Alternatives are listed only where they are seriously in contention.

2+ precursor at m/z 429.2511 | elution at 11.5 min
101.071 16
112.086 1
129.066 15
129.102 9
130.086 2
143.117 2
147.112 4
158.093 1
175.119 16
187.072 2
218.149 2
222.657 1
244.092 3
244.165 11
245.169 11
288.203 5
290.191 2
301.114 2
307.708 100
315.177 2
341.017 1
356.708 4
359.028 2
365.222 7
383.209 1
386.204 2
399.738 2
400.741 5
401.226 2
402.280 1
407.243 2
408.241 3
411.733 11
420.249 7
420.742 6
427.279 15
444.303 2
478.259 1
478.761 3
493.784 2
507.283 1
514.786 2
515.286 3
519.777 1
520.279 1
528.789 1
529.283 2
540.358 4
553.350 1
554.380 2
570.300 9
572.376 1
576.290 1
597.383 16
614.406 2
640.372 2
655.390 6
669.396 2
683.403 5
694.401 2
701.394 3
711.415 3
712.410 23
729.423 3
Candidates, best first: {"GADGIRIR": "confident"}
Modified residues: none
Calculated monoisotopic mass: 856.4879 Da
Precursor mass error: -0.3 ppm
Intensity explained: 69%
Backbone bonds with an ion: 7 of 7
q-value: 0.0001
Precursor neutral mass: 856.488 Da
Ion assignments:
y5^2+ 307.708
y6-NH3 712.410
y5-NH3 597.383
a2 101.071
y1 175.119
b2 129.066
y3-NH3 427.279
b6 570.300
parent-H2O^2+ 420.249
y6^2+ 365.222
parent-NH3^2+ 420.742
y2 288.203
y7^2+ 400.741
y4-NH3 540.358
y6-NH3^2+ 356.708
b3 244.092
b4 301.114
y3 444.303
y5 614.406
AD internal 187.072
imm R-NH3 112.086
y1-NH3 158.093

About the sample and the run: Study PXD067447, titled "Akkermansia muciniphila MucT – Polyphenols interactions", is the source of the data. Derived from Akkermansia muciniphila ATCC BAA-835. Sample details: strain: MucT (ATCC BAA-835); material: cells; medium: basal medium; treatment: vehicle control; time: 21 h. Cleaved with trypsin. Mass spectrometer Orbitrap Exploris 480, fragmentation HCD.